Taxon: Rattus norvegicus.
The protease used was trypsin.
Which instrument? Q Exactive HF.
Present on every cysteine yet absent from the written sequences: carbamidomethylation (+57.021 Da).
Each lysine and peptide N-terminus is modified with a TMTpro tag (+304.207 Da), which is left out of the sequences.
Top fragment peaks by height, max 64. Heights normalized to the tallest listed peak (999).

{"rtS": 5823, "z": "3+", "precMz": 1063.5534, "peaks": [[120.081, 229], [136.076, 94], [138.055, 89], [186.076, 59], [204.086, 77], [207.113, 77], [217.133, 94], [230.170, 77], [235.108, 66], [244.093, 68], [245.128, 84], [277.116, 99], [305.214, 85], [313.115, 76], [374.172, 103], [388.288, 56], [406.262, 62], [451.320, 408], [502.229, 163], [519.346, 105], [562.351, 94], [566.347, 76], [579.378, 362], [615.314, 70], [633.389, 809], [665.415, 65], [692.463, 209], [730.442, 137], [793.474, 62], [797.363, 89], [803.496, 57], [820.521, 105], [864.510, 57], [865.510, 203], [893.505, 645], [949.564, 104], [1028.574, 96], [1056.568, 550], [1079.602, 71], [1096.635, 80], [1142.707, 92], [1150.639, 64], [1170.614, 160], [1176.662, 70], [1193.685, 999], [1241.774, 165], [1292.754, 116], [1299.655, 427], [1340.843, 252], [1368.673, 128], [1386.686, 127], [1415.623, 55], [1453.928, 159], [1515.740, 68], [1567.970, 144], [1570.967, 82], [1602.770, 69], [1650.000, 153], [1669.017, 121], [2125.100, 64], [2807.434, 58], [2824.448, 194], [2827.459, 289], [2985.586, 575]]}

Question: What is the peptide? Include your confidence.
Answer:
1. TLNPYYNESFSFEVPFEQIQK, probability 99%

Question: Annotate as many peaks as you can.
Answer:
451.320,y1
579.378,y2
692.463,y3
820.521,y4
949.564,y5
1096.635,y6
1193.685,y7
1292.754,y8
406.262,b1
519.346,b2
633.389,b3
730.442,b4
893.505,b5
1056.568,b6
1170.614,b7
1299.655,b8
1386.686,b9
562.351,y2-NH3
803.496,y4-NH3
1079.602,y6-NH3
1176.662,y7-NH3
1368.673,b9-H2O
1515.740,b10-H2O
1602.770,b11-H2O
865.510,a5
1028.574,a6
207.113,internal SF-CO
217.133,internal PF-CO
235.108,internal SF
244.093,internal NE
245.128,internal PF
277.116,internal FE
374.172,internal PFE
502.229,internal PFEQ
615.314,internal PFEQI
120.081,imm. F
136.076,imm. Y
305.214,intact tag